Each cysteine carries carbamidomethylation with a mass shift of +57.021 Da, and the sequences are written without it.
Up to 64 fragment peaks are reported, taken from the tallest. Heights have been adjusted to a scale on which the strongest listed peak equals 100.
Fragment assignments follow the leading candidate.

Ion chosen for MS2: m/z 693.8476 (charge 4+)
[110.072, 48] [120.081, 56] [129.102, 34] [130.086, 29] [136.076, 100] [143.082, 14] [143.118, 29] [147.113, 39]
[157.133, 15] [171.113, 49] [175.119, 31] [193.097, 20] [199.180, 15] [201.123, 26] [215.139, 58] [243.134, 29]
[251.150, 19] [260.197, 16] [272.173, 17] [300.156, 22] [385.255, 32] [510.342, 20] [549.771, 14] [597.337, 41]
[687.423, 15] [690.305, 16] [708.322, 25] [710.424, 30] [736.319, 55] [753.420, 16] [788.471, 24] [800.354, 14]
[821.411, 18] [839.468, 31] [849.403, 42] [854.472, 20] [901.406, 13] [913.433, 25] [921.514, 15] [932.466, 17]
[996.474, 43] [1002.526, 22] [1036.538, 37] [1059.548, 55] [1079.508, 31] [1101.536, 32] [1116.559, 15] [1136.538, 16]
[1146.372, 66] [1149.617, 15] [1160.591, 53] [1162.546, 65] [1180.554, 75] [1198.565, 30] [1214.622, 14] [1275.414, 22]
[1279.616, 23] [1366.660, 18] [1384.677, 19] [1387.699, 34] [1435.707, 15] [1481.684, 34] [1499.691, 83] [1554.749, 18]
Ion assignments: imm(H) 110.072 | imm(F) 120.081 | y(1)-H2O 129.102 | y(1)-NH3 130.086 | imm(Y) 136.076 | b(2) 143.082 | y(1) 147.113 | TV internal 201.123 | IT internal 215.139 | HI internal 251.150 | y(2) 260.197 | y(4) 510.342 | a(7) 708.322 | y(6) 710.424 | b(7) 736.319 | a(8) 821.411 | y(7) 839.468 | b(8) 849.403 | b(9) 996.474 | y(8) 1002.526 | y(9) 1059.548 | b(10)-H2O 1079.508 | y(10) 1160.591 | b(11)-H2O 1180.554 | b(11) 1198.565 | b(12)-H2O 1279.616 | b(13)-H2O 1366.660 | b(13) 1384.677 | b(14)-CH4SO 1435.707 | b(14)-H2O 1481.684 | b(14) 1499.691
Peptide call: AAAHM(+15.99)THIFTTVSDITGYEAEHLLK
Reliability: near certain
Modifications: oxidation on M5
Elemental formula: C123H190N32O39S
Monoisotopic mass: 2771.3589 Da
Precursor mass error: +0.9 ppm
Bond coverage: 15 of 24
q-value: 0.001

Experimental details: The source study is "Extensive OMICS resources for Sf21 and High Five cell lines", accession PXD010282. The study covers Spodoptera frugiperda and Trichoplusia ni. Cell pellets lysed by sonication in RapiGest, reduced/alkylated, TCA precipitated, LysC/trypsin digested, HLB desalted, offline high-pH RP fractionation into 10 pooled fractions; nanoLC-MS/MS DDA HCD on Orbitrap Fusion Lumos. The sample: strain: Sf21; material: cells; extract: tryptic peptides, high pH reversed-phase prefractionated; method: MaxQuant Andromeda peak list, HCD FTMS. Proteolysis was carried out with trypsin. The peak lists were processed by MaxQuant, which moves fragments of known charge to their 1+ m/z.